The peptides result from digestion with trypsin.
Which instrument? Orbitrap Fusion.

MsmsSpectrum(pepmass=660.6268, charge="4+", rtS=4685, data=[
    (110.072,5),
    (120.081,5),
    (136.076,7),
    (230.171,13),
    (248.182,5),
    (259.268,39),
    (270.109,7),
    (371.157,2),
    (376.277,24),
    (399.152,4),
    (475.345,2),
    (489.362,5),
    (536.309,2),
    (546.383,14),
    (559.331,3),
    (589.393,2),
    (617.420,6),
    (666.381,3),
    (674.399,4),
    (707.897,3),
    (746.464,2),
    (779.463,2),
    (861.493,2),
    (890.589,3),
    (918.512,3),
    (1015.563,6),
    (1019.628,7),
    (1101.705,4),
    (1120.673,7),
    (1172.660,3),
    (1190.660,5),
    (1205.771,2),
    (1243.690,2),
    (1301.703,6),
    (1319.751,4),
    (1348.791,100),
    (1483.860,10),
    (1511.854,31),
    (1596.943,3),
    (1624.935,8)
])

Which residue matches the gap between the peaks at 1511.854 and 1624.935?
The residue matching the gap of 113.081 is leucine or isoleucine (L/I), residue mass 113.084.

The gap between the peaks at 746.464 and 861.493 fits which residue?
A residue mass of 115.027, that of aspartate (D), matches the observed gap of 115.029.

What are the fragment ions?
376.277 [y1]; 489.362 [y2]; 546.383 [y3]; 617.420 [y4]; 746.464 [y5]; 861.493 [y6]; 918.512 [y7]; 1015.563 [y8]; 890.589 [b4]; 1019.628 [b5]; 1120.673 [b6]; 1348.791 [b8]; 1511.854 [b9]; 1624.935 [b10]; 666.381 [b8-NH3^2]; 1483.860 [a9]; 1596.943 [a10]; 270.109 [int(PGD)]; 399.152 [int(PGDE)]; 120.081 [imm. F]; 136.076 [imm. Y]; 230.171 [intact tag]

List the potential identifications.
#1 (+229.16)-GFK(+229.16)VETLDYLPGDEAGIK(+229.16): confident

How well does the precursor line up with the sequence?
m/z calculated: 660.6279. Resulting error: -1.7 ppm.

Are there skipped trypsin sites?
Cleavage did not occur after K3; the total is 1.

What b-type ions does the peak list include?
b4, b5, b6, b8, b9 and b10.